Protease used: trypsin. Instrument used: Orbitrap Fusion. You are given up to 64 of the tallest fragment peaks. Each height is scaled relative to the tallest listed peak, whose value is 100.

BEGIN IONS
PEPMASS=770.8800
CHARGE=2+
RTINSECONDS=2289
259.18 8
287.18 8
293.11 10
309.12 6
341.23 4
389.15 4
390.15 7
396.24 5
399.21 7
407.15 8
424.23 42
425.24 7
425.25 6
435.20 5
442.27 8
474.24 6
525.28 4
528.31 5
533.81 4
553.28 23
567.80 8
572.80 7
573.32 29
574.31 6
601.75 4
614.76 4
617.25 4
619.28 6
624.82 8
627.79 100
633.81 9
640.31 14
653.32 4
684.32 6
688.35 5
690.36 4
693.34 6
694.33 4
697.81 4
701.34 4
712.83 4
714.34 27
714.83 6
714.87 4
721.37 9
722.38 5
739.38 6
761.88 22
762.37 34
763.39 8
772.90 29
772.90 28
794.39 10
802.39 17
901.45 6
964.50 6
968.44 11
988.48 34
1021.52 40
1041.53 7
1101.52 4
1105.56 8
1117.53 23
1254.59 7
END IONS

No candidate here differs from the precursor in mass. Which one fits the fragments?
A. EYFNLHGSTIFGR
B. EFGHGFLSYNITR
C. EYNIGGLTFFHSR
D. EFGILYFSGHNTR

Answer: C, EYNIGGLTFFHSR.

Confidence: 0.99
Assigned peaks: 293.11 b2 | 389.15 b3-18 | 399.21 y3 | 407.15 b3 | 474.24 y8-17^2+ | 567.80 y10^2+ | 617.25 b6-17 | 624.82 y11^2+ | 640.31 b11^2+ | 693.34 y5 | 761.88 precursor-18^2+ | 762.37 precursor-17^2+ | 794.39 y6 | 964.50 y8 | 1021.52 y9